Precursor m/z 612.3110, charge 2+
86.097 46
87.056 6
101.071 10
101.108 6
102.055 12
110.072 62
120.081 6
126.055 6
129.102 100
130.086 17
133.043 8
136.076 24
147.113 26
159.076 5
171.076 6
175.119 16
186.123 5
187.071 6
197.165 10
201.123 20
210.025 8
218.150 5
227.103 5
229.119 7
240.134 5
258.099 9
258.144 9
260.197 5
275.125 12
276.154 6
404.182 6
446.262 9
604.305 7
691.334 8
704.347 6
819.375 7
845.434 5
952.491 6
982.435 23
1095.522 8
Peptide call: KIYDEEGLEK
Assignment confidence: 99%
Mods: none
Chemical formula: C54H86N12O20
Calculated monoisotopic mass: 1222.6081 Da
Error: -0.6 ppm
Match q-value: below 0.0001
Observed mass: 1222.607 Da
Order taken from the database: G7-L8
Fragment ions:
| m/z | ion |
|---|---|
| 147.113 | y1 |
| 276.154 | y2 |
| 446.262 | y4 |
| 704.347 | y6 |
| 819.375 | y7 |
| 982.435 | y8 |
| 1095.522 | y9 |
| 129.102 | y1-H2O |
| 130.086 | y1-NH3 |
| 258.144 | y2-H2O |
| 101.108 | a1 |
| 86.097 | Imm-L/I |
| 102.055 | Imm-E |
| 136.076 | Imm-Y |

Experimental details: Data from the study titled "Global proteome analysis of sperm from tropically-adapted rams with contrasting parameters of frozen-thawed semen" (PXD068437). Material from Ovis aries was analysed. The sample: strain: hair sheep. The enzyme used for digestion was trypsin. The spectra were recorded on Q Exactive Plus.